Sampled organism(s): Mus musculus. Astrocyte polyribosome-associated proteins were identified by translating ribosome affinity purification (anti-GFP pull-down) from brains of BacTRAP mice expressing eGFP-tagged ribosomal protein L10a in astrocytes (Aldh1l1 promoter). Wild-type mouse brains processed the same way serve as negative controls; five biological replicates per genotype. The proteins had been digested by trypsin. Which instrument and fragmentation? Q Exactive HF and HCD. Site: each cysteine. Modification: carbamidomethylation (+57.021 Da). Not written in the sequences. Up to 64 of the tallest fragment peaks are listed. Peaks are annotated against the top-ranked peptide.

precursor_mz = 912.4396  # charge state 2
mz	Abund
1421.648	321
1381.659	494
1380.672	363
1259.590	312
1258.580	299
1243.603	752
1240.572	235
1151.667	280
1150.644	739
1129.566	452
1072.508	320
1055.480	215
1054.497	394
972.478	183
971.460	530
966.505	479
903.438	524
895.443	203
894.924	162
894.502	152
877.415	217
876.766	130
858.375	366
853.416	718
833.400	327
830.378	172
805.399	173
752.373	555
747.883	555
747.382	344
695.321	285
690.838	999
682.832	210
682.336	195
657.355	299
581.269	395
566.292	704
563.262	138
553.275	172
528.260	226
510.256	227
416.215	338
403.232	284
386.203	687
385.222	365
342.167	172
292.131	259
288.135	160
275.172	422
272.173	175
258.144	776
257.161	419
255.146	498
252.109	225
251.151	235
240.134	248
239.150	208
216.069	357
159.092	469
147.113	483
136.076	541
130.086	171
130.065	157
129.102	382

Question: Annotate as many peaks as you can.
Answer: y1-H2O 129.10 | y1-NH3 130.09 | imm(Y) 136.08 | y1 147.11 | imm(W) 159.09 | int(IH) 251.15 | int(HN) 252.11 | y2-H2O 257.16 | y2-NH3 258.14 | y2 275.17 | int(TW) 288.14 | int(YQ) 292.13 | y3-H2O 385.22 | y3-NH3 386.20 | y3 403.23 | int(IHNY) 528.26 | a6 553.28 | b6-H2O 563.26 | y4 566.29 | b6 581.27 | y10++ 690.84 | y11++ 747.38 | y11++ iso1 747.88 | y5 752.37 | b14-H2O++ 830.38 | y13++ 833.40 | y6 853.42 | b8 858.38 | prec-H2O++ 903.44 | y7 966.51 | b9 971.46 | b10-H2O 1054.50 | b10-NH3 1055.48 | b10 1072.51 | y8 1129.57 | b11-H2O 1240.57 | y9 1243.60 | b11 1258.58 | b11 iso1 1259.59 | y10 1380.67 | b12 1421.65

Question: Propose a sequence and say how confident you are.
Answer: ASGN[+0.9840]IHNYLTWYQQK - 0.95

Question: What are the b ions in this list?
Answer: b6, b8, b9, b10, b11 and b12.

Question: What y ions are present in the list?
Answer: y1, y2, y3, y4, y5, y6, y7, y8, y9, y10, y11 and y13.